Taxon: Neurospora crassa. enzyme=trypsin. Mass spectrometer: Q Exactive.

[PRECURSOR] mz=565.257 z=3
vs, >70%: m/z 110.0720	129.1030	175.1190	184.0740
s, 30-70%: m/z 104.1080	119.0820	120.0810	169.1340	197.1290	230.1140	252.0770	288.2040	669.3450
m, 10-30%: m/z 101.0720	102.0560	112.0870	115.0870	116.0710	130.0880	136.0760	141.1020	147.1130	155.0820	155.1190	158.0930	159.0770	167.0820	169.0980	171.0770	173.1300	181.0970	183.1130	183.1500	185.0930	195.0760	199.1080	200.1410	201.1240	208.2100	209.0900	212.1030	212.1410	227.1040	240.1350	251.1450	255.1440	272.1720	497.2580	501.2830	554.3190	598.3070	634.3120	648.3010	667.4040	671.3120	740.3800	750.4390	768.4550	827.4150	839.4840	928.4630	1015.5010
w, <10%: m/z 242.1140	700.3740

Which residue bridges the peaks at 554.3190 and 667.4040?
They sit 113.0850 apart, and that matches leucine or isoleucine (L/I) (residue mass 113.0841).

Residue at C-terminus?
R, arginine.

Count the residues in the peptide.
14 residues.

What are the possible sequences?
TQVS[+79.9663]DDEATLNHKR (high, 95%)

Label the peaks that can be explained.
y(1) (175.1190); y(4) (554.3190); y(5) (667.4040); y(6) (768.4550); y(7) (839.4840); b(2) (230.1140); y(1)-NH3 (158.0930); y(6)-H2O (750.4390); y(11)-H3PO4^2 (634.3120); b(2)-H2O (212.1030); imm. Q (101.0720); imm. E (102.0560); imm. H (110.0720); imm. R-NH3 (112.0870)

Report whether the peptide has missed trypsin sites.
Uncut after K13; total 1.